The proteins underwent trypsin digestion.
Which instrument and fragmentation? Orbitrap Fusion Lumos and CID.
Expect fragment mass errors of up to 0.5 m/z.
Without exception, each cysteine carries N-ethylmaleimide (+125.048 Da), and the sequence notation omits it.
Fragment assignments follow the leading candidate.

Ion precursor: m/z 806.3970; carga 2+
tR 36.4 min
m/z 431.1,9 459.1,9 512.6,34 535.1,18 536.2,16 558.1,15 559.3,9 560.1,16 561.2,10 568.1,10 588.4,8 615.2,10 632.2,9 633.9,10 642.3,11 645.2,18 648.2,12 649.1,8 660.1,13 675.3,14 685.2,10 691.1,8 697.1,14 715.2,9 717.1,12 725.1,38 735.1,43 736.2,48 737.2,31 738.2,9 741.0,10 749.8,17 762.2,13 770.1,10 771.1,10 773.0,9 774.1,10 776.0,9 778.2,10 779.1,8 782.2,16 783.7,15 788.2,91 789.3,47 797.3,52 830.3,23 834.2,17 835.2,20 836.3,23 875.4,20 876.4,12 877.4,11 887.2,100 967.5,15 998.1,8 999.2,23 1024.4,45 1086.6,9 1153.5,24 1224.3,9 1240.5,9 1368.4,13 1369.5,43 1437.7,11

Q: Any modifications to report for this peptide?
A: Yes, cyclisation to pyroglutamate on the N-terminus.

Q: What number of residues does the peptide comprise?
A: The peptide is 15 residues long.

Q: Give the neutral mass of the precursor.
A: Mass (neutral) 1610.779 Da, computed as (m/z − 1.00728) × 2.

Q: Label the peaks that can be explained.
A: 558.1 [y5], 645.2 [y6], 830.3 [y8], 887.2 [y9], 1024.4 [y10], 512.6 [y10++], 1153.5 [y11], 633.9 [y12++], 715.2 [y13++], 459.1 [b4], 725.1 [b6], 782.2 [b7], 1224.3 [b12], 431.1 [a4], 560.1 [a5], 697.1 [a6], 797.3 [prec-H2O++]

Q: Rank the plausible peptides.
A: [Gln->pyro-Glu]-QAYIEHGGQSGLNVR 0.99

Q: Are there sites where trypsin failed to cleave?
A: None were missed.

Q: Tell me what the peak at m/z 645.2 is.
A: Peak m/z 645.2 -> y6: the last 6 residues (SGLNVR), charge 1+.

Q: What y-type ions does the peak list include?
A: y5, y6, y8, y9, y10, y11, y12 and y13.

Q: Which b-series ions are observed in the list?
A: b4, b6, b7 and b12.